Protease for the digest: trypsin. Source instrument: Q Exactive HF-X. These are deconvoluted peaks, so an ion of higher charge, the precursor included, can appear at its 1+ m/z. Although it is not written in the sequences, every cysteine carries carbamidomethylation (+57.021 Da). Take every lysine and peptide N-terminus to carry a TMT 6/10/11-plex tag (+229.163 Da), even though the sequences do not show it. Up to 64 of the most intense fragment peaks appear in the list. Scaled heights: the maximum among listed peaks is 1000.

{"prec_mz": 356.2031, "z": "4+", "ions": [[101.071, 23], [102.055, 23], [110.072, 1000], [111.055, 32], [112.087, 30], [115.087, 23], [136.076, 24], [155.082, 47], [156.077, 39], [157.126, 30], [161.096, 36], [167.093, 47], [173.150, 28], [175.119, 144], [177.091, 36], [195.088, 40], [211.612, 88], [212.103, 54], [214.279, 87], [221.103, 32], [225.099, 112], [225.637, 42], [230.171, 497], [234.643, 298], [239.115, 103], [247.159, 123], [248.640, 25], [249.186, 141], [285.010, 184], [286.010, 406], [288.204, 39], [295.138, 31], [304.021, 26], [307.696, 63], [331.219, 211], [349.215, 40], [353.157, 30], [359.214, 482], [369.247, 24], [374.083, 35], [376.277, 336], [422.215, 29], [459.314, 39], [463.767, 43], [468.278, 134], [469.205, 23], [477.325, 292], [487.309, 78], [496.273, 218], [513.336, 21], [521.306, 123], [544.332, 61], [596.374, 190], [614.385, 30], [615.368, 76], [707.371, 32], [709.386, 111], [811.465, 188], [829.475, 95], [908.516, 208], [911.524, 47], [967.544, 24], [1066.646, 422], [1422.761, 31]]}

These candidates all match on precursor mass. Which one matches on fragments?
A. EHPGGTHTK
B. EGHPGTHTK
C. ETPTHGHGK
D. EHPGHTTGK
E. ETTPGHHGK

Answer: A
How many b and y ions match? 10 for A, 6 for B, 2 for C, 6 for D and 2 for E.

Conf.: secure
Identified fragments:
* 110.072 = imm H
* 230.171 = cleaved tag
* 359.214 = b_1
* 376.277 = y_1
* 477.325 = y_2
* 496.273 = b_2
* 331.219 = a_1
* 908.516 = y_7-H2O
* 596.374 = y_3-H2O
* 811.465 = y_6-H2O
* 468.278 = a_2
* 239.115 = internal TH
* 829.475 = y_6
* 307.696 = y_3²⁺
* 212.103 = internal PGG
* 155.082 = internal PG
* 463.767 = y_7²⁺
* 349.215 = y_4-H2O²⁺
* 459.314 = y_2-H2O
* 707.371 = b_5
* 221.103 = internal TH-H2O
* 353.157 = internal GGTH
* 614.385 = y_3
* 248.640 = b_2²⁺
* 102.055 = imm E